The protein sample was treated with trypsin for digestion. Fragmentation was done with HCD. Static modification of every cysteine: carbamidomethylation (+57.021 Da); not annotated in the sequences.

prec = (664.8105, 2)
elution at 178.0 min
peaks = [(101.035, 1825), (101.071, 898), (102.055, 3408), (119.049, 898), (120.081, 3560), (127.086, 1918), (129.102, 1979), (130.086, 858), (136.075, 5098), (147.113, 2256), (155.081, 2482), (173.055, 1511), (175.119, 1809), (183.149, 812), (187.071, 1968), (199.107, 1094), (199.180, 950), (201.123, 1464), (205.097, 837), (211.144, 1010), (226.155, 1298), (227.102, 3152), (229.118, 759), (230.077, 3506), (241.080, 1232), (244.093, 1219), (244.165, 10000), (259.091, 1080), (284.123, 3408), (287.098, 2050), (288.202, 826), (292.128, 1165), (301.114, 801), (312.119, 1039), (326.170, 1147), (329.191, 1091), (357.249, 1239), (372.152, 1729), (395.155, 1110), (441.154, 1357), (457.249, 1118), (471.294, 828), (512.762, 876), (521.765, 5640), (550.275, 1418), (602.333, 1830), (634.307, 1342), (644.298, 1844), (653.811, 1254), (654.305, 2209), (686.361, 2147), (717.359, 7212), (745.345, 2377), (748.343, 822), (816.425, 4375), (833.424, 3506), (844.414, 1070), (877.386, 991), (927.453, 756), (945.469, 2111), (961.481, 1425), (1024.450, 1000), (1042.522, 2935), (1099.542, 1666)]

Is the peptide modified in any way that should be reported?
Yes. What should be reported: carbamylation on the N-terminus.

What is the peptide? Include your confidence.
(carb)-GEGPEVDMNLPK
ID confidence: secure, 99%
Alternative assignments: none found

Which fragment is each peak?
147.113 y1 | 244.165 y2 | 357.249 y3 | 471.294 y4 | 602.333 y5 | 717.359 y6 | 816.425 y7 | 945.469 y8 | 1042.522 y9 | 521.765 y9++ | 1099.542 y10 | 550.275 y10++ | 101.035 b1 | 230.077 b2 | 287.098 b3 | 129.102 y1-H2O | 130.086 y1-NH3 | 226.155 y2-H2O | 927.453 y8-H2O | 512.762 y9-H2O++ | 127.086 internal GP-CO | 155.081 internal GP | 183.149 internal LP-CO | 187.071 internal EG | 199.107 internal PE-CO | 201.123 internal EV-CO | 211.144 internal LP | 227.102 internal PE | 229.118 internal EV | 284.123 internal EGP | 326.170 internal PEV | 102.055 immonium E

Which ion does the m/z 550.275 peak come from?
m/z 550.275 is due to y10++, that is, the last 10 residues (GPEVDMNLPK), charge 2+.

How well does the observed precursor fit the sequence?
Taking 664.8112 as the calculated m/z, the error equals -1.0 ppm.